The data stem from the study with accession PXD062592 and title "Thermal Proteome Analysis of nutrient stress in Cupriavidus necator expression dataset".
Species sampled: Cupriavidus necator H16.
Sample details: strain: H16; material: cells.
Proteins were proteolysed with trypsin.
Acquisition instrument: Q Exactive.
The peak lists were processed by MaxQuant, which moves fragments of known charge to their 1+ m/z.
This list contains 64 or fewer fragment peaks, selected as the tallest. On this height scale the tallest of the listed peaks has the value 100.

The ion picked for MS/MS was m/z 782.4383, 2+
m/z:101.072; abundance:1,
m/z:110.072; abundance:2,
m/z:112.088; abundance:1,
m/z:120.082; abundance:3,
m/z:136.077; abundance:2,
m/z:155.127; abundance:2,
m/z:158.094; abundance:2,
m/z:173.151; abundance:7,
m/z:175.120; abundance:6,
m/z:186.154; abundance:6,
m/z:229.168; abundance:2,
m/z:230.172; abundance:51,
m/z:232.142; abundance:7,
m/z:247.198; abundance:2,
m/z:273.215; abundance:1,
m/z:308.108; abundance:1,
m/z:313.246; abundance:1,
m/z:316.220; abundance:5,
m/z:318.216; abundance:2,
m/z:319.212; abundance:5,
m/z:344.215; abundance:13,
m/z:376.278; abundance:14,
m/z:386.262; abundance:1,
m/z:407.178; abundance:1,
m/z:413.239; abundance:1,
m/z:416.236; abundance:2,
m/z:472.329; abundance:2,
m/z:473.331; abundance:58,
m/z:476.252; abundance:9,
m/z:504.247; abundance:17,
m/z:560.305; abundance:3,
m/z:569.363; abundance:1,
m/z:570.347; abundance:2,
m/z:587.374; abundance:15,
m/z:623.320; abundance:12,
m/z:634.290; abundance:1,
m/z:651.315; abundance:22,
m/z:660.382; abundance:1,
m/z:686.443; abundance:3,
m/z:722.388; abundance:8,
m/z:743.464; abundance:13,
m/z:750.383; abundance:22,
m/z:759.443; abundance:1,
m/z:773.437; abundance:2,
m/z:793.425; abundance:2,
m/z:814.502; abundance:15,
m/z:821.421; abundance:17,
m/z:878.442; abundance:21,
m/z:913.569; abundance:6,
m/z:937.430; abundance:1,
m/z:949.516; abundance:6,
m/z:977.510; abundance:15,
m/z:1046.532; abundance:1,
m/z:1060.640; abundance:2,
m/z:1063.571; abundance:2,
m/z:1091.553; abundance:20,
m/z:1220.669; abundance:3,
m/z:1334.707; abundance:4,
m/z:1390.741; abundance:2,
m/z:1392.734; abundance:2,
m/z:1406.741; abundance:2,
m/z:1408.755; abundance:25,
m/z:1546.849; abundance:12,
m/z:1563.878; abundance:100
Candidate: [+229.1629]-NC[+57.0215]FVAGVNPK[+229.1629], near certain
Mods: a TMT 6/10/11-plex tag on the N-terminus, carbamidomethylation on C2 and a TMT 6/10/11-plex tag on K10
Formula: C64[13C]8H116N16[15N]2O18S
Theoretical neutral mass: 1562.8645 Da
Precursor mass error: -1.6 ppm
Explained intensity: 81%
Bonds covered: 9 of 9
Fragment ions: 376.278 = y1, 473.331 = y2, 587.374 = y3, 686.443 = y4, 743.464 = y5, 814.502 = y6, 913.569 = y7, 1060.640 = y8, 1220.669 = y9, 344.215 = b1, 504.247 = b2, 651.315 = b3, 750.383 = b4, 821.421 = b5, 878.442 = b6, 977.510 = b7, 1091.553 = b8, 569.363 = y3-18, 570.347 = y3-17, 634.290 = b3-17, 316.220 = a1, 476.252 = a2, 623.320 = a3, 722.388 = a4, 793.425 = a5, 949.516 = a7, 773.437 = prec-18^2+, 1563.878 = prec, 308.108 = internal-C[+57.0215]F, 407.178 = internal-C[+57.0215]FV, 120.082 = imm. F, 230.172 = tag ion